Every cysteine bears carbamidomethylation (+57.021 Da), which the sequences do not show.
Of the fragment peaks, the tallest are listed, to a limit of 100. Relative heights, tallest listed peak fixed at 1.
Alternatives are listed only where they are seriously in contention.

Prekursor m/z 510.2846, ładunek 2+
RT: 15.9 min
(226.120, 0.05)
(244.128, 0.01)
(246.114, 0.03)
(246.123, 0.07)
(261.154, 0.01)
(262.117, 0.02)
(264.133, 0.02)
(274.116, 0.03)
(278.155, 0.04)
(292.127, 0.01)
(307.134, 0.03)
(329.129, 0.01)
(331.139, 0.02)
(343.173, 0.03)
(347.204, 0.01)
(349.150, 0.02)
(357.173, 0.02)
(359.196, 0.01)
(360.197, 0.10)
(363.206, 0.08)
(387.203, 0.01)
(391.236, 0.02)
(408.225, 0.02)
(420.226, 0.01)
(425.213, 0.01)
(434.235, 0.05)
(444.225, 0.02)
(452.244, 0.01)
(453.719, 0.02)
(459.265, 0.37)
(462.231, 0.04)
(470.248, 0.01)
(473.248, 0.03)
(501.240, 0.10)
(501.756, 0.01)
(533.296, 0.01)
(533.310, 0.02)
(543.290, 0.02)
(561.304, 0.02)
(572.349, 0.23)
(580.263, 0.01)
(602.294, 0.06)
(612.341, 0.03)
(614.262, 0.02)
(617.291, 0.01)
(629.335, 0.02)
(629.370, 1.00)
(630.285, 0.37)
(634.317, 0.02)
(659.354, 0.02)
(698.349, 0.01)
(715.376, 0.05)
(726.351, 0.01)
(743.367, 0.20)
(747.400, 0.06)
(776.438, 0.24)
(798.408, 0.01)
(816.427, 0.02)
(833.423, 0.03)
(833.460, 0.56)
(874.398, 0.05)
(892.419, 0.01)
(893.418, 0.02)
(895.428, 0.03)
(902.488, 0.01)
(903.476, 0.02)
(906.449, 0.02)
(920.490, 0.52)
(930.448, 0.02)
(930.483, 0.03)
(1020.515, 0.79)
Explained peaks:
* 360.197 = y3
* 459.265 = y4
* 572.349 = y5
* 629.370 = y6
* 776.438 = y7
* 833.460 = y8
* 920.490 = y9
* 244.128 = b3
* 561.304 = b6
* 343.173 = y3-NH3
* 612.341 = y6-NH3
* 816.427 = y8-NH3
* 902.488 = y9-H2O
* 226.120 = b3-H2O
* 543.290 = b6-H2O
* 262.117 = int GFG
* 274.116 = int SGF-H2O
* 292.127 = int SGF
* 349.150 = int SGFG
Possible identities:
1. VSGFGLVNAR	high
Modifications: none
Molecular formula: C45H74N14O13
Theoretical neutral mass: 1018.5560 Da
Matched intensity: 56%
Backbone bonds with an ion: 7 of 9
Protein: Polysaccharide deacetylase (Amuc_1616, B2ULZ2)
Organism: Akkermansia muciniphila
Order not shown by the fragments: N8-R10

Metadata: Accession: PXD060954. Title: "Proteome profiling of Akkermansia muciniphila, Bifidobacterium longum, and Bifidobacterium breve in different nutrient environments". The biological source of the sample is Akkermansia muciniphila ATCC BAA-835. The digestion used trypsin. The experiment used timsTOF Pro as its mass spectrometer.